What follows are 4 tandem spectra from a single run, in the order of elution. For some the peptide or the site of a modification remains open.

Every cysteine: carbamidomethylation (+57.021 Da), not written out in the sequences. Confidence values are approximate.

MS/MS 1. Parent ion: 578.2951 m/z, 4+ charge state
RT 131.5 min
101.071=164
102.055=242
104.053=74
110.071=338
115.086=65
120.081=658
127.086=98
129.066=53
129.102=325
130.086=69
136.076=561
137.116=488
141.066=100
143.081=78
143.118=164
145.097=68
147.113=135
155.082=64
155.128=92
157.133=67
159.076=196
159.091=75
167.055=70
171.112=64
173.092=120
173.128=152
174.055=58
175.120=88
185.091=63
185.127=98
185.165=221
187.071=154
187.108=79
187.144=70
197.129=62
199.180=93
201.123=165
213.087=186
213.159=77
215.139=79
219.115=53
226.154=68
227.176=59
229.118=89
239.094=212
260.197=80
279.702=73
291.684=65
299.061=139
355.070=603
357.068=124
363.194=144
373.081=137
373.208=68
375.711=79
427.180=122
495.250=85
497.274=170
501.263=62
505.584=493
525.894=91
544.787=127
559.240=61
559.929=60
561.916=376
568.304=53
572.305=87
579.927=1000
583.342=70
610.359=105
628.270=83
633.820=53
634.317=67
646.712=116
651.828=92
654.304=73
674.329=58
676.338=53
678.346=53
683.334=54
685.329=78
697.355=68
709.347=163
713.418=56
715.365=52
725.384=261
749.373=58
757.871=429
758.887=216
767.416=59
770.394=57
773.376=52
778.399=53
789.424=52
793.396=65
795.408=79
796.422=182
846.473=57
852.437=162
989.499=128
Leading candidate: GPKVDIDAPDVDVHGPDWHLK
Match probability: 0.70
Other possibilities: GPKVDIN[+0.9840]APDVDVHGPDWHLK (prob. 0.20)
The fragments do not clearly separate these candidates.
Explained peaks for the leading candidate: imm. H (110.071), a2 (127.086), y1-H2O (129.102), y1-NH3 (130.086), y1 (147.113), b2 (155.082), imm. W (159.091), y2 (260.197), b7++ (363.194), internal-PDVD (427.180), y8++ (495.250), b5 (497.274), y13+++ (505.584), y9++ (544.787), y4 (583.342), b6 (610.359), y11++ (651.828), y12++ (709.347), b7 (725.384), b15-H2O++ (749.373), y13++ (757.871), b8-H2O (778.399), y14++ (793.396), y6 (795.408), b8 (796.422), y7 (852.437), y8 (989.499)

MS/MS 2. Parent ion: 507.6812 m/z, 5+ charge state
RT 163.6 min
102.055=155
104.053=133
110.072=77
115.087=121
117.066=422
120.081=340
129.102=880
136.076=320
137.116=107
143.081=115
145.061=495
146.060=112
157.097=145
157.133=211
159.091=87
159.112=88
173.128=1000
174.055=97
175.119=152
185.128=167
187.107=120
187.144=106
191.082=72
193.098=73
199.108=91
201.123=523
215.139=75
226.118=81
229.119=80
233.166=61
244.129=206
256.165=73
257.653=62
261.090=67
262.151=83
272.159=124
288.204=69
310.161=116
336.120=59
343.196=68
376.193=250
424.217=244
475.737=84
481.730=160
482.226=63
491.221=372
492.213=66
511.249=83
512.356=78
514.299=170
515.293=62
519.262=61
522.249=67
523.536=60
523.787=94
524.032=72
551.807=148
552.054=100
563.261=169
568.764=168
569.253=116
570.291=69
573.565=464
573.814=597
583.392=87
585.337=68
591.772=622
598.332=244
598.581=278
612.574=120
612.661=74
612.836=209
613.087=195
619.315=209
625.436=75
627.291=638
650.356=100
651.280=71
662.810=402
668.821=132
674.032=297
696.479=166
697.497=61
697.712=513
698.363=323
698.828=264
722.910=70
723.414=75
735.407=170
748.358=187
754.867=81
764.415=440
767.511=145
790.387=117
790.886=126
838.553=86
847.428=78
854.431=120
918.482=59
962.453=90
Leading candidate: SGVSLAALKKALAAAGYDVEKN[+0.9840]NSR
Match probability: 0.95
Other possibilities: SGVSLAALKKALAAAGYDVEKNN[+0.9840]SR (prob. 0.05)
The site of the modification is ambiguous.
Monoisotopic mass: 2533.3500 Da | Matched intensity: 43% | Backbone bonds with an ion: 22 of 24 | Stretches of unproven order: S1-G2, L12-A13
Explained peaks for the leading candidate: imm. E (102.055), a2 (117.066), imm. Y (136.076), b2 (145.061), y1 (175.119), b3-H2O (226.118), b3 (244.129), internal-LAA (256.165), y2 (262.151), internal-SLA (272.159), y5++ (310.161), internal-GYD (336.120), internal-SLAA (343.196), y3 (376.193), y7++ (424.217), y8++ (481.730), y4 (491.221), y9++ (563.261), y10++ (591.772), y17+++ (612.661), y5 (619.315), y11++ (627.291), y18+++ (650.356), y12++ (662.810), y19+++ (674.032), y20+++ (697.712), y21+++ (735.407), y6 (748.358), y14++ (754.867), y22+++ (764.415), y15++ (790.387), y15++ M+1 (790.886), y7 (847.428), y16++ (854.431), y17++ (918.482), y8 (962.453)

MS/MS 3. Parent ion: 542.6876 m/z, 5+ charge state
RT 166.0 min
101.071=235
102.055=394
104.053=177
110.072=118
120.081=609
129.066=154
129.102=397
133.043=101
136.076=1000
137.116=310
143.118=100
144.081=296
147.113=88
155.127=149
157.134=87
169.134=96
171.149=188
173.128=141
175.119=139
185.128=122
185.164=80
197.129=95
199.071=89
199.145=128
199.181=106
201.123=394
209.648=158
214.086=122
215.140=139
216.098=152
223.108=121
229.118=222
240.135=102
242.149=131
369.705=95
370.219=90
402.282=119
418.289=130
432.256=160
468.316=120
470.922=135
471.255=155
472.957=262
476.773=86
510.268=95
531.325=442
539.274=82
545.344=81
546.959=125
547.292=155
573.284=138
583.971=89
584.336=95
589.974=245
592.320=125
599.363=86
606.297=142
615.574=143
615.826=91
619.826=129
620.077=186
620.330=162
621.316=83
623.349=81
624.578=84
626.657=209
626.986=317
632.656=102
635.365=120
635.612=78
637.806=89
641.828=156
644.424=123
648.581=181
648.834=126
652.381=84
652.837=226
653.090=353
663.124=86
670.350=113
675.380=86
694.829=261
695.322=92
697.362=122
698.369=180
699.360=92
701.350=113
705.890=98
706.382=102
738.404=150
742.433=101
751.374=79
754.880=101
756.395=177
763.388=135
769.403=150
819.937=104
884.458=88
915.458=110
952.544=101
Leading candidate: TNEKVELQELN[+0.9840]DRFANYIEKVR
Match probability: 0.55
Other possibilities: TNEKVELQELNDRFAN[+0.9840]YIEKVR (prob. 0.45)
The site of the modification is ambiguous.
Explained peaks for the leading candidate: imm. Q (101.071), imm. E (102.055), imm. F (120.081), imm. Y (136.076), y1 (175.119), b2-NH3 (199.071), b2 (216.098), y3 (402.282), y11+++ (470.922), internal-NEKV (471.255), y4 (531.325), p-NH3^5 (539.274), y13+++ (546.959), y13+++ M+1 (547.292), b14+++ (573.284), y14+++ (589.974), y15+++ (632.656), y16+++ (670.350), y11-NH3++ (697.362), b6 (701.350), y12-NH3++ (754.880), y12++ (763.388), y13++ (819.937), y14++ (884.458)

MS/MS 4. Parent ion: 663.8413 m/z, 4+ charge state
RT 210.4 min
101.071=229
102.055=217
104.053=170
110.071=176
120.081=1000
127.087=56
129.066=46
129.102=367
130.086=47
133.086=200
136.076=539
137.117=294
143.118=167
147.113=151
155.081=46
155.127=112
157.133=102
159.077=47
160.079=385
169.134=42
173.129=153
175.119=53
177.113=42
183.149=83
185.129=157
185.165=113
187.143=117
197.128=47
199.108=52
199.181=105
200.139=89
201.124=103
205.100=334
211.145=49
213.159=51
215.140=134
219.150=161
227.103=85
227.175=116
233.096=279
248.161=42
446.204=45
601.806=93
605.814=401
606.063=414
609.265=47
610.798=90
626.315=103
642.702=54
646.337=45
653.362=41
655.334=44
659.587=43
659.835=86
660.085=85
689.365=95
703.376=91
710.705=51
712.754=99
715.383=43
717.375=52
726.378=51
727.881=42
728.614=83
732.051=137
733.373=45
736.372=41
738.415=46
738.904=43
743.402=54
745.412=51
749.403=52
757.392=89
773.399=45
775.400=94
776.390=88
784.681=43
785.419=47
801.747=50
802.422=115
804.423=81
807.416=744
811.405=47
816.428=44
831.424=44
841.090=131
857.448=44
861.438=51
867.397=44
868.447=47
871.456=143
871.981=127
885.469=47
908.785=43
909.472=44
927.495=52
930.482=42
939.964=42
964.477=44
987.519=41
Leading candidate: MTPEQMAKEMSEFLSRGPAVLATK
Match probability: 0.90
Other possibilities: none
Monoisotopic mass: 2651.3121 Da | Matched intensity: 39% | Backbone bonds with an ion: 6 of 23 | Stretches of unproven order: M1-T2, P3-E4, M6-M10, S11-A22
Explained peaks: imm. Q (101.071), imm. E (102.055), imm. M (104.053), imm. F (120.081), y1-H2O (129.102), y1-NH3 (130.086), y1 (147.113), a2 (205.100), b2 (233.096), y2 (248.161), y22++++ (605.814), y22++++ M+1 (606.063), y19+++ (689.365), y20+++ (732.051), y14++ (738.415), y22+++ (807.416)

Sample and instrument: The sample analysed here came from Homo sapiens. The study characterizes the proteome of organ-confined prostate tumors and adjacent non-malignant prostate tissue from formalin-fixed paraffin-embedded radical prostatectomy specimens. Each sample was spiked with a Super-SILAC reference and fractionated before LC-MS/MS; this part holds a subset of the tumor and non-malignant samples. Conditions of this sample: material: prostate tissue (FFPE radical prostatectomy); extract: whole cell protein extract, SAX fractionated; method: Super-SILAC spike-in reference, Q Exactive. Digestion was done with trypsin. MS2 fragmentation method: HCD.